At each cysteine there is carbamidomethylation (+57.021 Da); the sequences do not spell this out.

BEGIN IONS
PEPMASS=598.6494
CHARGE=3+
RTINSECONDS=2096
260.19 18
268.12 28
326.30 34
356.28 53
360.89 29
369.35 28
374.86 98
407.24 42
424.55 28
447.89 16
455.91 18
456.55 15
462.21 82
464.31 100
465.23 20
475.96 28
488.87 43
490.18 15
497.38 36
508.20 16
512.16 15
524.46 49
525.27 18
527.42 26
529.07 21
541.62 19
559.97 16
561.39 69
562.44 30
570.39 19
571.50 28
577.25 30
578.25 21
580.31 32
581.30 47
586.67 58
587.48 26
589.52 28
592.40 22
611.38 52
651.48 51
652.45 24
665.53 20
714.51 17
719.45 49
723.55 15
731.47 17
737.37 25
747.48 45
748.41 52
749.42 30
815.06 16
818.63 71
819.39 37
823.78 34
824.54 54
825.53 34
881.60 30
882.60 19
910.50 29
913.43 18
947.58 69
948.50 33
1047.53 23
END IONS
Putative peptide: RVEPEHVEAWVTVSR [0.99]
Mass error: +2.4 ppm
Intensity explained: 43%
Bond coverage: 7 of 14
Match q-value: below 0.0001
Measured neutral mass: 1792.926 Da
Order not fixed by the main ion series: R1-E5, T12-R15
Labelled peaks: 464.31 is b4-H2O, 374.86 is b6^2, 462.21 is y4, 818.63 is y7, 561.39 is y5, 947.58 is y8, 611.38 is b5, 748.41 is b6, 524.46 is b9^2, 747.48 is y6, 488.87 is b8^2, 326.30 is b8^3, 948.50 is y8 iso1, 749.42 is b6 iso1, 562.44 is y5 iso1, 424.55 is b7^2, 1047.53 is b9, 592.40 is y10^2, 465.23 is b4-H2O iso1

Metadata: Source organism: Cutibacterium granulosum DSM 20700. Protease: trypsin. These are CID spectra acquired on Orbitrap Fusion Lumos. Fragments were measured at unit resolution, so match them within 0.5 m/z.